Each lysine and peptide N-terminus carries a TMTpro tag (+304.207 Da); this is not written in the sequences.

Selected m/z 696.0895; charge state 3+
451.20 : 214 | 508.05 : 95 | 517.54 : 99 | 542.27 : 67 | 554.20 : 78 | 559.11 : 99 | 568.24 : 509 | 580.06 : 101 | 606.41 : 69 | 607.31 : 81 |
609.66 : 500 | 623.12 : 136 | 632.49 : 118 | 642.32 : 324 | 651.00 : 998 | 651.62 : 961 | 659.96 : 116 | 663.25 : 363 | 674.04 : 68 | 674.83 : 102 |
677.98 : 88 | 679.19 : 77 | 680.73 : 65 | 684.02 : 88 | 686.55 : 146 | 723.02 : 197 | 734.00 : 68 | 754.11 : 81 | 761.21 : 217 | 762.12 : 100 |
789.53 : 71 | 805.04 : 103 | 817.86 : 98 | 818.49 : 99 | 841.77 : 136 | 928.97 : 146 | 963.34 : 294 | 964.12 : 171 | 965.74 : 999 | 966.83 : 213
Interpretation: VIEDAKEEIK (confidence 0.90)
Modified residues: only the fixed ones
Formula: C75[13C]21H163N15[15N]6O28
Error: -1.7 ppm
Intensity explained: 12%
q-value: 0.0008
Order not shown by the fragments: I2-D4, A5-I9
Annotated peaks: 451.20 = y1 | 663.25 = y6(2+) | 841.77 = y9(2+) | 761.21 = b4 | 818.49 = b9(2+)

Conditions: The sample under study is from Bacillus phage SPO1. Sample conditions: material: phage-infected cell lysate; extract: soluble protein after heat treatment (PISA); multiplexed conditions: buffer control, 3′3′-cGAMP 200 µM, 3′3′-cGG 200 µM; heat gradient 48–58 °C. Protease used: trypsin. How were the spectra acquired? On Orbitrap Eclipse, using CID. Fragments were measured at unit resolution, so match them within 0.5 m/z.